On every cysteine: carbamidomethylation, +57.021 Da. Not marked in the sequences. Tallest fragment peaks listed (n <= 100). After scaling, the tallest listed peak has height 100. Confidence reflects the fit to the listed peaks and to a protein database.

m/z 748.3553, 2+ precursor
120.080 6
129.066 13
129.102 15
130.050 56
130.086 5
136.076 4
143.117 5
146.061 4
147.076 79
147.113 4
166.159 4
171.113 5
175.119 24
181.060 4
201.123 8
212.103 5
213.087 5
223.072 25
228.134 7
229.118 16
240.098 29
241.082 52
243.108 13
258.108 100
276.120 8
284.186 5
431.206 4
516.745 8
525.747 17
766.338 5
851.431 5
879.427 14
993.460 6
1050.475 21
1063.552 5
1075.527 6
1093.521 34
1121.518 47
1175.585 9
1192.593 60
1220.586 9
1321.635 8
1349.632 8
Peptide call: EYRDTTLNGAVEQ (confidence 99%)
PTMs: none
Calculated monoisotopic mass: 1494.6951 Da
Precursor mass error: +0.7 ppm
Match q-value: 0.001
Measured neutral mass: 1494.696 Da
Specificity: one end was not made by the enzyme
Order not fixed by the main ion series: E1-T6
Ion assignments: y1-H2O = 129.066, y1-NH3 = 130.050, immonium Y = 136.076, internal AV-CO = 143.117, y1 = 147.076, internal AV = 171.113, internal VE-CO = 201.123, internal LN = 228.134, internal VE = 229.118, internal NGA = 243.108, y2-H2O = 258.108, y2 = 276.120, b3-H2O = 431.206, b9-H2O++ = 516.745, b9++ = 525.747, b6 = 766.338, a7 = 851.431, b7 = 879.427, b8 = 993.460, b9 = 1050.475, a10 = 1093.521, b10 = 1121.518, a11 = 1192.593, b11 = 1220.586, a12 = 1321.635, b12 = 1349.632

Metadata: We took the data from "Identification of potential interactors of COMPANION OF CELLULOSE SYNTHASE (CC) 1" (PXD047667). The biological source of the sample is Arabidopsis thaliana. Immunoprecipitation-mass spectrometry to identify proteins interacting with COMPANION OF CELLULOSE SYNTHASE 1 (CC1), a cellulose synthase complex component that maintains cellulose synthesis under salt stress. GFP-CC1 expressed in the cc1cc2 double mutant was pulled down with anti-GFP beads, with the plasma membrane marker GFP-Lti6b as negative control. Conditions of this sample: material: seedlings; time: 10 days growth; medium: liquid half-strength Murashige and Skoog with 1% sucrose; extract: microsomal fraction, anti-GFP immunoprecipitation. Protein cleavage by trypsin. Acquisition: HCD on Q Exactive HF.